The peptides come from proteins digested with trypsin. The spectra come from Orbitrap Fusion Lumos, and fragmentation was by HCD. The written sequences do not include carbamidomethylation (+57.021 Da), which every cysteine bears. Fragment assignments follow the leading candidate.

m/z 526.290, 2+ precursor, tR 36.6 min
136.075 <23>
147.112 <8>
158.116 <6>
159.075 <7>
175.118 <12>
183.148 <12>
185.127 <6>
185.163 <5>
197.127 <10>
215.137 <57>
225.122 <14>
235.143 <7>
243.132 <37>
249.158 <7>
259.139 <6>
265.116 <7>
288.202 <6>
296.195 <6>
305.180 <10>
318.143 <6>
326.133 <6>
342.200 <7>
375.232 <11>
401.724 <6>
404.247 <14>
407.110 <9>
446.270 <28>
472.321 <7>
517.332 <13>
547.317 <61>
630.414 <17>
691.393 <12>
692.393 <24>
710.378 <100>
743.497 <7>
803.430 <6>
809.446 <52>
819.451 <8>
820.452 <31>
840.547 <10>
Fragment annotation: 175.118 [y1+ +R], 375.232 [y3+ +VT], 446.270 [y4+ +A], 547.317 [y5+ +T], 710.378 [y6+ +Y], 809.446 [y7+ +V], 243.132 [b2+ +EL], 342.200 [b3+ +V], 259.139 [y2-NH3+], 225.122 [b2-H2O+], 215.137 [a2+], 265.116 [int. YT], 136.075 [immonium Y]
Ranking:
- ELVYTAVTR, probability 99%
Elemental formula: C47H78N12O15
Monoisotopic mass: 1050.5710 Da
Bonds covered: 6 of 8